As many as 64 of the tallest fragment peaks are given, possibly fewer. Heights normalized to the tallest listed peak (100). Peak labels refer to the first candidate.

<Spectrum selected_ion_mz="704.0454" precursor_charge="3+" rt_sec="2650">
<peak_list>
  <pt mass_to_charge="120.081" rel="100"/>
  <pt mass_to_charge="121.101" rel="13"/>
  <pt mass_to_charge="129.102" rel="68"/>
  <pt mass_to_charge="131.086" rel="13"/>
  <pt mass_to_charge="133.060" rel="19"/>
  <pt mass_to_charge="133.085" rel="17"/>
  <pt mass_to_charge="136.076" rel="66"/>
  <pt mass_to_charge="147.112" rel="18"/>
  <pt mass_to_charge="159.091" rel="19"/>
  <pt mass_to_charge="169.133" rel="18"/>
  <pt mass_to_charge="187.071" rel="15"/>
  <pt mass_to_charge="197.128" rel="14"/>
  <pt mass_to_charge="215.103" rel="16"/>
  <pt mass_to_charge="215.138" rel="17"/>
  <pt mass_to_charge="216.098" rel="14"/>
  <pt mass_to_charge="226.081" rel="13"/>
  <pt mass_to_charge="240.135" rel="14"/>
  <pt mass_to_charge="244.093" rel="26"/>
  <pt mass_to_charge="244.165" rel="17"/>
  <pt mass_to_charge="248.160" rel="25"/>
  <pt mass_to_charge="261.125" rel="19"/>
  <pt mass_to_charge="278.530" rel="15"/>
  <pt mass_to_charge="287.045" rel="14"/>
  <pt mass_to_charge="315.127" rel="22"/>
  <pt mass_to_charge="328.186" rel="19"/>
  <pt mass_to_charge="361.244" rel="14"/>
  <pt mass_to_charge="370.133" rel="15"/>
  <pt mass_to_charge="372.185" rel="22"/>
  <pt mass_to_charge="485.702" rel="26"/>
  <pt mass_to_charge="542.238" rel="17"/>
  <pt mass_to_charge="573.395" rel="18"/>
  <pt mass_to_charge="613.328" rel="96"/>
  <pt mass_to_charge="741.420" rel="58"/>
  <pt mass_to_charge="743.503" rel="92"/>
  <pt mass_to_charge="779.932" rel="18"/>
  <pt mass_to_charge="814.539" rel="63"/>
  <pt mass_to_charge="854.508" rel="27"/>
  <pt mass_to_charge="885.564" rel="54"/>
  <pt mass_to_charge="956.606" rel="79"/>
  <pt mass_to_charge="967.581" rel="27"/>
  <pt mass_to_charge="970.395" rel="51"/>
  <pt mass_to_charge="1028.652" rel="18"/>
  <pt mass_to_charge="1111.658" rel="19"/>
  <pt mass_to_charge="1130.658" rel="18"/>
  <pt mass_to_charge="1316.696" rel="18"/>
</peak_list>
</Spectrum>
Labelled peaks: [(120.081, "imm(F)"), (743.503, "y7"), (956.606, "y10"), (129.102, "y1-H2O"), (814.539, "y8"), (885.564, "y9"), (970.395, "b8"), (244.093, "b2"), (248.160, "y2"), (315.127, "b3"), (261.125, "int IM(ox)"), (573.395, "y5"), (147.112, "y1"), (215.138, "int LT"), (216.098, "a2"), (361.244, "y3"), (197.128, "int LT-H2O"), (226.081, "b2-H2O")]
Interpretation: NEAIM(ox)TFM(ox)LAAAAGIVLLTK - 0.99
Modifications: oxidation on M5 and oxidation on M8; Elemental formula: C94H160N22O28S2; Error: -3.3 ppm; Intensity explained: 52%; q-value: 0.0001

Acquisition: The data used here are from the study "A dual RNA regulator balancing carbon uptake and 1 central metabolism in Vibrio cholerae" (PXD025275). The sample under study is from Vibrio cholerae O1 biovar El Tor str. N16961. Recorded for this sample: material: cell lysate immunoprecipitate; genotype: wild type with SPA-tagged vcdP over-expression plasmid; treatment: anti-FLAG pull-down; medium: LB; time: mid-log phase. The protease used was trypsin. MS2 spectra: HCD, acquired on Q Exactive Plus.